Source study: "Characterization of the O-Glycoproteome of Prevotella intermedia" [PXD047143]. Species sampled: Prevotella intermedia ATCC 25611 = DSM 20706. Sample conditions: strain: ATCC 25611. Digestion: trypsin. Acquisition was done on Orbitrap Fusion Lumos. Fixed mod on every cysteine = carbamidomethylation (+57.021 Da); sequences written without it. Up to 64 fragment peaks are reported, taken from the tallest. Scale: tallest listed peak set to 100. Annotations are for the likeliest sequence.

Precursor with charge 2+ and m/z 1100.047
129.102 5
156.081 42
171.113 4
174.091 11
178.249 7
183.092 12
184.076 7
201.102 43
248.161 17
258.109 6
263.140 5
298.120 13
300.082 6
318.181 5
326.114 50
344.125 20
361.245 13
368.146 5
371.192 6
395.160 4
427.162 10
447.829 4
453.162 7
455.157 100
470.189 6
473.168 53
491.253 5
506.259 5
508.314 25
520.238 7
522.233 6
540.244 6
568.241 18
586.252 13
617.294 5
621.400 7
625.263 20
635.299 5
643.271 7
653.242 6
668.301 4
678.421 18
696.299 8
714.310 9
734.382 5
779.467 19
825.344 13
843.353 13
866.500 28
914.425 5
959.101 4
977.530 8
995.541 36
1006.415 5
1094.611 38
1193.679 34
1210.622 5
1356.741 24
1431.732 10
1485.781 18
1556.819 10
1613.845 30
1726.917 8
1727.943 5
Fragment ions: y1-H2O+ 129.102, IG internal 171.113, a1+ 201.102, y2+ 248.161, GAE internal 258.109, YV internal 263.140, GLF internal 318.181, b2-H2O+ 326.114, b2+ 344.125, y3+ 361.245, EIGA internal 371.192, b3-H2O+ 455.157, b3+ 473.168, EYVV internal 491.253, y4+ 508.314, b4-H2O+ 568.241, b4+ 586.252, y5+ 621.400, b5-H2O+ 625.263, b5+ 643.271, y6+ 678.421, b6-H2O+ 696.299, b6+ 714.310, y7+ 779.467, b7-H2O+ 825.344, b7+ 843.353, y8+ 866.500, y9-H2O+ 977.530, y9+ 995.541, b8+ 1006.415, y10+ 1094.611, y11+ 1193.679, y12+ 1356.741, y13+ 1485.781, y14+ 1556.819, y15+ 1613.845, y16+ 1726.917
Peptide: [Acetyl]-WDEIGAEYVVESTGLFLTK (good)
Elemental formula: C102H151N21O33 | Calculated monoisotopic mass: 2198.0783 Da | Bonds covered: 16 of 18 | Residues the ladder does not order: W1-D2, T18-K19